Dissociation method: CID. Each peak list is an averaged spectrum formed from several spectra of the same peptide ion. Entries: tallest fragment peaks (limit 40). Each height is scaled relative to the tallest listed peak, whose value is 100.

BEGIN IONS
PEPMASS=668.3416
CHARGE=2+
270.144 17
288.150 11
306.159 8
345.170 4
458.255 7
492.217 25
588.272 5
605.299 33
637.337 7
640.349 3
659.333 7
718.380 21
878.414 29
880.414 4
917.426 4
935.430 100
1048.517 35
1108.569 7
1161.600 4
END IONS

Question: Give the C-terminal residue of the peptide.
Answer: That is arginine (R).

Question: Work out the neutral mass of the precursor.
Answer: 1334.669 Da, calculated as (m/z − 1.00728) × 2.

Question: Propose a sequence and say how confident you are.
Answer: SSLLGC(+57.02)ILGEMR
Est. probability: 0.99
Close rivals: none

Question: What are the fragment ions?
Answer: 306.159 (y2), 492.217 (y4), 605.299 (y5), 718.380 (y6), 878.414 (y7), 935.430 (y8), 1048.517 (y9), 1161.600 (y10), 288.150 (b3), 458.255 (b5), 588.272 (y5-NH3), 917.426 (y8-H2O), 270.144 (b3-H2O), 659.333 (precursor-H2O(2+))